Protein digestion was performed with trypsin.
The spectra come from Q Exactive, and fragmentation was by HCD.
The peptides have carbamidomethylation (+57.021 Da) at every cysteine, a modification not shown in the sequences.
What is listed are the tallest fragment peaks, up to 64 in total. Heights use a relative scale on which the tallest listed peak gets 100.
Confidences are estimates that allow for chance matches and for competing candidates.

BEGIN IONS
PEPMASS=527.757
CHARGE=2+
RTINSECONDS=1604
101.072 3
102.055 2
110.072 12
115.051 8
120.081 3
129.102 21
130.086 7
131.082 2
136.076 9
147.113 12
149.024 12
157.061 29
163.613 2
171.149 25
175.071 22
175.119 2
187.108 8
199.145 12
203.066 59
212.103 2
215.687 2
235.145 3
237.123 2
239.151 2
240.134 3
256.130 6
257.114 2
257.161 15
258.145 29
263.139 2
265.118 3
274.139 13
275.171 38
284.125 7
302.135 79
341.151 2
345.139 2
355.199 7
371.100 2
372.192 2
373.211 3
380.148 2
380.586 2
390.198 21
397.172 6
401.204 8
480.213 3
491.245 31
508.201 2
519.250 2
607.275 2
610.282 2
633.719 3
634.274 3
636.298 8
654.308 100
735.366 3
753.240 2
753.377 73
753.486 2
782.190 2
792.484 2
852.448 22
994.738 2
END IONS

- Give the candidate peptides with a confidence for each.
  SDVVYTDQK
Probability correct: 0.99

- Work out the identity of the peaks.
  y5 (654.31), b3 (302.14), y6 (753.38), b2 (203.07), y2 (275.17), y4 (491.25), y2-NH3 (258.15), internal VV-CO (171.15), a2 (175.07), y7 (852.45), y3 (390.20), y1-H2O (129.10), y2-H2O (257.16), a3 (274.14), internal VV (199.15), y1 (147.11), imm Y (136.08), b4 (401.20), y5-H2O (636.30), y1-NH3 (130.09), b3-H2O (284.13), imm Q (101.07), internal YT (265.12), y6-H2O (735.37), a4 (373.21), internal VY-CO (235.15), internal YTDQ (508.20), internal TDQ (345.14), internal VY (263.14), y3-H2O (372.19), y4-H2O++ (237.12)